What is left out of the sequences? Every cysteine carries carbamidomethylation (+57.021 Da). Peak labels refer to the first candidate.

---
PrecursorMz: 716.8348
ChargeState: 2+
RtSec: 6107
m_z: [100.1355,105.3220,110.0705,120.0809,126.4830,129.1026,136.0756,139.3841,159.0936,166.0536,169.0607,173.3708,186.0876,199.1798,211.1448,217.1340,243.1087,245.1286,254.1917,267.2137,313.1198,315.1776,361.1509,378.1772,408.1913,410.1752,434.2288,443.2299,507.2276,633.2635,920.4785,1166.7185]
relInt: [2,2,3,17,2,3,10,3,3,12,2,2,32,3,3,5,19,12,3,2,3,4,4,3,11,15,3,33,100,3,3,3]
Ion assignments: 166.0536 y1; 313.1198 y2; 410.1752 y3; 507.2276 y4; 186.0876 b2; 243.1087 b3; 443.2299 y4-CH4SO; 169.0607 b2-NH3; 633.2635 b6-NH3; 211.1448 internal LP; 217.1340 internal PF-CO; 245.1286 internal PF; 408.1913 internal YPF; 120.0809 immonium F; 136.0756 immonium Y
ID: NAGYPFYLPPFM[Oxidation]
Assignment confidence: very high, 99%
Alternatives: nothing close
Modified residues: oxidation on M12
Elemental formula: C71H93N13O17S
Monoisotopic mass: 1431.6533 Da
Explained intensity: 85%
Backbone bonds with an ion: 6 of 11
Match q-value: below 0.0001
Protein match: Uncharacterized protein (SMACR_06173, A0A8S8ZRD5)
Position in protein: 319-330
Organism: Sordaria macrospora
Neutral mass: 1431.655 Da
Order not shown by the fragments: N1-A2, Y4-L8

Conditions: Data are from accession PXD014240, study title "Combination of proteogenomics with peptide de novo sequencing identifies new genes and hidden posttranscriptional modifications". This one is from Sordaria macrospora. Recorded for this sample: strain: R19027 (wild type); genotype: wild type; genome: PRJNA391581; material: mycelium; time: 7 days; medium: BMM liquid medium; method: trypsin digestion, pH 8. Peptides were produced with trypsin as the protease.